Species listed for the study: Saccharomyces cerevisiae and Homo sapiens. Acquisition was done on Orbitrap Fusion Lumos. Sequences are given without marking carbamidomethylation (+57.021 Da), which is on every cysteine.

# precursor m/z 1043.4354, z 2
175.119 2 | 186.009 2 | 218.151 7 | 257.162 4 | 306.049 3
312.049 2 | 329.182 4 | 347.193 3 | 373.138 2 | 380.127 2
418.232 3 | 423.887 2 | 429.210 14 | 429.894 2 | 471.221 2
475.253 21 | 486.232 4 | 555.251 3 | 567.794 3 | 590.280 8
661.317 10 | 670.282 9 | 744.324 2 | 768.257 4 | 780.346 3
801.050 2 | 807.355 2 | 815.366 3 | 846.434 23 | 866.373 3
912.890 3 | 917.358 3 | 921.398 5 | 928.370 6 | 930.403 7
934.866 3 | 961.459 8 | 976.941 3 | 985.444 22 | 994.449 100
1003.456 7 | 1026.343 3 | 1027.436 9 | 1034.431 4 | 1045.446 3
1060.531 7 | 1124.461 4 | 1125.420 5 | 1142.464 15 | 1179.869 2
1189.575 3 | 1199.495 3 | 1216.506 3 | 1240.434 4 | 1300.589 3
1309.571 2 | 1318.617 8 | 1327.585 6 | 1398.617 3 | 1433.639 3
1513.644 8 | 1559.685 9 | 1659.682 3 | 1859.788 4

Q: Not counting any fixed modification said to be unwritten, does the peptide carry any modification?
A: Yes, it has phosphorylation on S7.

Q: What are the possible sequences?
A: KGAGDGS[Phospho]DEEVDGKADGAEAK
Confidence in the match: firm
Other contenders: -

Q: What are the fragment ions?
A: y2 218.15 | b3 257.16 | y3-H2O 329.18 | y3 347.19 | int(DGAE) 373.14 | y4 418.23 | b5 429.21 | y5 475.25 | b6 486.23 | b7-H3PO4 555.25 | y6 590.28 | y7 661.32 | b8-H3PO4 670.28 | b8 768.26 | y16-H3PO4^2+ 780.35 | y9 846.43 | y18-H3PO4^2+ 866.37 | b20-H3PO4^2+ 921.40 | b10-H3PO4 928.37 | y20-H3PO4^2+ 930.40 | b19^2+ 934.87 | y10 961.46 | parent-H3PO4^2+ 994.45 | b10 1026.34 | b11-H3PO4 1027.44 | parent-H2O^2+ 1034.43 | y11 1060.53 | b11 1125.42 | b12-H3PO4 1142.46 | y12 1189.58 | b13-H3PO4 1199.50 | b12 1240.43 | y13 1318.62 | b14-H3PO4 1327.59 | b15-H3PO4 1398.62 | y14 1433.64 | b16-H3PO4 1513.64 | y16-H3PO4 1559.69 | y20-H3PO4 1859.79

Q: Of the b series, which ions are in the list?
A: b3, b5, b6, b8, b10, b11, b12 and b19.